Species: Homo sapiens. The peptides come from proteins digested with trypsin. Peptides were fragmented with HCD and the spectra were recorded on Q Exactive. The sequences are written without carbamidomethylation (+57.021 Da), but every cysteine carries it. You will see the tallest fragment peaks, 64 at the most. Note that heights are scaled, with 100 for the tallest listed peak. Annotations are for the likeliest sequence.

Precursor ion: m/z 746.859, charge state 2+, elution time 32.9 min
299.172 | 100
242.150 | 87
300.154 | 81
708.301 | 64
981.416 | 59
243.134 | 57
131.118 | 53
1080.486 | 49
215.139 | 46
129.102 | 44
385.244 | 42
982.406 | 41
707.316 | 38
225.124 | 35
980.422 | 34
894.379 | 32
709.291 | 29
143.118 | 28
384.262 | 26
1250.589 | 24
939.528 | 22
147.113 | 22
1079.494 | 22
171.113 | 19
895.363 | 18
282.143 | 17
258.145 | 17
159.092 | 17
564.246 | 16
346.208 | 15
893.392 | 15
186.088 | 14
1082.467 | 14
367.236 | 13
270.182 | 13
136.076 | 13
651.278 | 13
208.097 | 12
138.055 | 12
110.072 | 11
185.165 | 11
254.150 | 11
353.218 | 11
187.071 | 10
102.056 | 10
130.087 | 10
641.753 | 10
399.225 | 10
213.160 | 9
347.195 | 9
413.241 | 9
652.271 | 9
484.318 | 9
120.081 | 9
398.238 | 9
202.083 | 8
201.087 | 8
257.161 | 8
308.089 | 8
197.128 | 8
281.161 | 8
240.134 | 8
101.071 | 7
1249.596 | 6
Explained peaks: b3 at 300.15 | y7 at 708.30 | y9 at 981.42 | b2 at 243.13 | y10 at 1080.49 | a2 at 215.14 | y1-H2O at 129.10 | a4 at 385.24 | b2-H2O at 225.12 | y8 at 894.38 | y12 at 1250.59 | y1 at 147.11 | b3-H2O at 282.14 | y2-H2O at 258.15 | immonium W at 159.09 | y5 at 564.25 | internal-GIV at 270.18 | y6 at 651.28 | y1-NH3 at 130.09 | internal-Q[Deamidated]GIV at 399.23 | y3 at 347.20 | b4 at 413.24 | internal-GSG at 202.08
Putative peptide: LQ[Deamidated]GIVSWGSGCAQ[Deamidated]K 80%; LQGIVSWGSGCAQ[Deamidated]K at M+1 15%
Organism: Bos taurus